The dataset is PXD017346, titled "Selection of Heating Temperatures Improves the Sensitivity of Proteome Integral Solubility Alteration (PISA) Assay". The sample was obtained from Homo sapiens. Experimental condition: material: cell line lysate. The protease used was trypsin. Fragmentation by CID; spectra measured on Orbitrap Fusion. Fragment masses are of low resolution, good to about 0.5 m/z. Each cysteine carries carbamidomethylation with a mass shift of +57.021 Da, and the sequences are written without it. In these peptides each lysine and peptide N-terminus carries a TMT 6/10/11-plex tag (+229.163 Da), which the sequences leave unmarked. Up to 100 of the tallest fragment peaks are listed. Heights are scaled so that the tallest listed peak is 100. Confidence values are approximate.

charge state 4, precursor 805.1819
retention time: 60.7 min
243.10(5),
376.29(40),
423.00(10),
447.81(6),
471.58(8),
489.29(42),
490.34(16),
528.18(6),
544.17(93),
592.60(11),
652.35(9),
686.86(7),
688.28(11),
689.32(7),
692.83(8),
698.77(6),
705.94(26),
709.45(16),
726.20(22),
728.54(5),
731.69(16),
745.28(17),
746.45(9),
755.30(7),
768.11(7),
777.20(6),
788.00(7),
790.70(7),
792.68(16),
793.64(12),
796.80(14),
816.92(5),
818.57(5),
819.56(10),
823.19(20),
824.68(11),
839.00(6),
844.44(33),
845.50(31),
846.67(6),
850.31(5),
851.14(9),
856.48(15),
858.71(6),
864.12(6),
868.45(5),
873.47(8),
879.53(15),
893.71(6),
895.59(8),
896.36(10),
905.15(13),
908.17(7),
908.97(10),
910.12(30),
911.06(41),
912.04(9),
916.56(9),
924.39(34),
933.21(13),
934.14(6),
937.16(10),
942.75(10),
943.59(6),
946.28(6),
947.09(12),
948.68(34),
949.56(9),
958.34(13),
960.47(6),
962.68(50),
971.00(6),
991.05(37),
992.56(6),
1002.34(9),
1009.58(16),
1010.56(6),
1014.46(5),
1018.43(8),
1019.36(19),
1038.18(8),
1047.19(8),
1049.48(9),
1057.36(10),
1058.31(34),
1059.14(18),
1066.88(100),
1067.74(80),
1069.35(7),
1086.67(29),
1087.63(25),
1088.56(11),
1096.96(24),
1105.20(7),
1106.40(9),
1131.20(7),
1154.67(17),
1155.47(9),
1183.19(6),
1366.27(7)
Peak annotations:
376.29,y1
489.29,y2
652.35,y3
709.45,y4
823.19,y5
447.81,y6(2+)
1009.58,y7
1066.88,y17(2+)
688.28,b4
745.28,b5
844.44,b6
958.34,b7
1086.67,b8
1105.20,b18(2+)
992.56,y7-17
490.34,y2 isotope
746.45,b5 isotope
1010.56,y7 isotope
1087.63,b8 isotope
Candidate: ITPFGVNQPGPYIMYTTVDANGYLK
Reliability: 0.99
Mods: only the fixed ones; Calculated mass: 3216.6935 Da; Explained intensity: 27%; Bonds covered: 12 of 24; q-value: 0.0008; Protein match: T-cell immunomodulatory protein (ITFG1, Q8TB96); Location: 457-481; Observed mass: 3216.698 Da; Order not fixed by the main ion series: I1-F4, P9-V18